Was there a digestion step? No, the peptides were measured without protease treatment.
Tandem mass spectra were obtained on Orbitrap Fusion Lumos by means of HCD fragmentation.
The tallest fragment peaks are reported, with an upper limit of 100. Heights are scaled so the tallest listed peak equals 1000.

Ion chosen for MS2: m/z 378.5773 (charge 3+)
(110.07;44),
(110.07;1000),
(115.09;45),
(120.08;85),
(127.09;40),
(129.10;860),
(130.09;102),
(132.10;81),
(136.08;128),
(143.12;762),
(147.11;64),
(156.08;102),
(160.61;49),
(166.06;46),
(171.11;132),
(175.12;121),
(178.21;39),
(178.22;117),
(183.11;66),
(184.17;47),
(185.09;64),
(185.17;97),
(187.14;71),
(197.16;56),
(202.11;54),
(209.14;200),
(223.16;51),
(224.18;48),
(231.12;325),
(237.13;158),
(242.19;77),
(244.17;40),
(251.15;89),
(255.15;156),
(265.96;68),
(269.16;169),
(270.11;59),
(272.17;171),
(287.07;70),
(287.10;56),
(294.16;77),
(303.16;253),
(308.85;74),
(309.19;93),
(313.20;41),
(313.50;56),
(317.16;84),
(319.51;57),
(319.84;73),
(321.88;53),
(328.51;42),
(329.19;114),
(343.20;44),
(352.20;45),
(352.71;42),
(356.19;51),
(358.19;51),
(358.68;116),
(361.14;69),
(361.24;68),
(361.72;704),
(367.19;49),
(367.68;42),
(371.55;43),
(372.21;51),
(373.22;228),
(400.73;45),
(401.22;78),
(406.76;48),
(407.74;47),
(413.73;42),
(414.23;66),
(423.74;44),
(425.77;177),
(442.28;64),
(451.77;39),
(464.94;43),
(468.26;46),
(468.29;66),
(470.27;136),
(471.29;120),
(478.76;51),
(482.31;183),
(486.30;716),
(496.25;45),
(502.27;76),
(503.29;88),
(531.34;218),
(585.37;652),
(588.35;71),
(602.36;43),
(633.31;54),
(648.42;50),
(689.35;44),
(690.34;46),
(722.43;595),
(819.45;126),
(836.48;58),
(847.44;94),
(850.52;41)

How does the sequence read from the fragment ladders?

The uncharged mass of the precursor at m/z 378.5773 (3+) is 1132.710 Da.

y series from the C-terminal end, starting value H2O + H+ (19.018):
y1 175.12: +156.10 = R
y2 272.17: +97.05 = P
y3 373.22: +101.05 = T
y4 486.30: +113.08 = L/I
y5 585.37: +99.07 = V
y6 722.43: +137.06 = H
y7 850.52: +128.09 = K
From the final y ion to the whole peptide (MH+): 283.20 = an open gap

b ions: N-terminus first, starting mass one proton (1.007):
b2 171.11: +170.10 = a gap that fits A + V, or G + L/I (order open)
b? 648.42: +477.31 = an open gap

Given the precursor mass, the b ion at 171.11 and the y ion at 850.52 break bonds that are 113.09 apart: L/I

Partial sequence: <170.10>LKHVLTPR. L stands for leucine or isoleucine, which have the same mass.

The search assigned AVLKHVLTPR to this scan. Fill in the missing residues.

AV weighs 170.106, for the gap of 170.10.
Total: 1132.708 Da calculated, 1132.710 Da from the precursor.

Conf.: firm
What each peak is:
  110.07 imm(H)
  143.12 a2
  171.11 b2
  175.12 y1
  209.14 internal HV-28
  237.13 internal HV
  242.19 internal LK
  255.15 y2-17
  272.17 y2
  321.88 y8^3
  352.71 y6-18^2
  356.19 y3-17
  361.72 y6^2
  373.22 y3
  425.77 y7^2
  468.29 y4-18
  482.31 y8^2
  486.30 y4
  531.34 b5-18
  585.37 y5
  648.42 b6
  722.43 y6
  850.52 y7